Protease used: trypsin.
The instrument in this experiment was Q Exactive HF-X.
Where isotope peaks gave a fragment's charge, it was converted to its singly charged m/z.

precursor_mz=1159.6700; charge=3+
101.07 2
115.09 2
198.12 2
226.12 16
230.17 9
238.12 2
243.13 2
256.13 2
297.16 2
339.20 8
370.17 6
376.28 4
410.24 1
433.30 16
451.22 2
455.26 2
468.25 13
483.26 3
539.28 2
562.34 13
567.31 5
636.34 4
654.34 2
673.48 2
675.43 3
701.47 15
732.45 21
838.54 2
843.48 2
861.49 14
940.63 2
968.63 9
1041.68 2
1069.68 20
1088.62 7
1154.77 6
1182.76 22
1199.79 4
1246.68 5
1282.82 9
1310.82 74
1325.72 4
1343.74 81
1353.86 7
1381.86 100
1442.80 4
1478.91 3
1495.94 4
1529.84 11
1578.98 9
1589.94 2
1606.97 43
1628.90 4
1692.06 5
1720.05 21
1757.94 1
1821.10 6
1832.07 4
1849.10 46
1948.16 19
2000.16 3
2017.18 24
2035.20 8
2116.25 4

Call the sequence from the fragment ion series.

A neutral mass of 3475.988 Da follows from the precursor at m/z 1159.6700 with charge 3+.

y ions, from the C-terminus, starting at water plus a proton (19.018):
y1 376.28: +357.26 = K(+229.16)
y2 433.30: +57.02 = G
y3 562.34: +129.04 = E
y4 675.43: +113.09 = L/I
y5 732.45: +57.02 = G
y6 861.49: +129.04 = E
y8 1088.62: +227.13 = a gap that could be A + R, or L/I + N, or Q + V
y10 1246.68: +158.06 = a gap that could be A + S, or G + T
y11 1343.74: +97.06 = P
y12 1442.80: +99.06 = V
y13 1529.84: +87.04 = S
y14 1628.90: +99.06 = V
y15 1757.94: +129.04 = E
Difference between MH+ and the last y ion: 1719.06 = an unread stretch

b ladder, starting at 1.007 for a proton, read from the N-terminus:
b? 701.47: +700.46 = a gap that could be K(+229.16) + N, after taking off the terminal +229.16
b? 968.63: +267.16 = an unread stretch
b? 1069.68: +101.05 = T
b? 1182.76: +113.08 = L/I
b? 1310.82: +128.06 = Q
b? 1381.86: +71.04 = A
b? 1478.91: +97.05 = P
b? 1606.97: +128.06 = Q
b? 1720.05: +113.08 = L/I
b? 1849.10: +129.05 = E
b? 1948.16: +99.06 = V
b? 2035.20: +87.04 = S

That gives <700.46><267.16>TLQAPQLEVSVP<158.06><227.13>EGLEGK[TMT6plex]; these steps do not settle the rest. L = Leu or Ile.

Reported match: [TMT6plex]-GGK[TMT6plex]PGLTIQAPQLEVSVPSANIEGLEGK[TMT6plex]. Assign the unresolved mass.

700.46 Da is [TMT6plex]-GGK[TMT6plex], whose residues add up to 700.464.
267.16 Da is PGL, whose residues add up to 267.158.
158.06 Da is SA, whose residues add up to 158.069.
227.13 Da is NI, whose residues add up to 227.127.
Total: 3475.986 Da calculated, 3475.988 Da from the precursor.

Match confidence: very strong, 99%
Interpreted peaks:
immonium Q 101.07
internal PQ-CO 198.12
internal PQ 226.12
cleaved tag 230.17
internal PSA-H2O 238.12
internal LE 243.13
internal PSA 256.13
internal QAP 297.16
internal PQL 339.20
internal PSAN 370.17
y1+ 376.28
internal IQAP 410.24
y2+ 433.30
internal PQLE 468.25
internal PSANI 483.26
y3+ 562.34
internal PQLEV 567.31
internal PQLEVS 654.34
a3+ 673.48
y4+ 675.43
b3+ 701.47
y5+ 732.45
y6-H2O+ 843.48
y6+ 861.49
a6+ 940.63
b6+ 968.63
a7+ 1041.68
b7+ 1069.68
y8+ 1088.62
a8+ 1154.77
b8+ 1182.76
y10+ 1246.68
a9+ 1282.82
b9+ 1310.82
y11-H2O+ 1325.72
y11+ 1343.74
a10+ 1353.86
b10+ 1381.86
y12+ 1442.80
b11+ 1478.91
y13+ 1529.84
a12+ 1578.98
b12-NH3+ 1589.94
b12+ 1606.97
y14+ 1628.90
a13+ 1692.06
b13+ 1720.05
y15+ 1757.94
a14+ 1821.10
b14-NH3+ 1832.07
b14+ 1849.10
b15+ 1948.16
b16-H2O+ 2017.18
b16+ 2035.20
b17-H2O+ 2116.25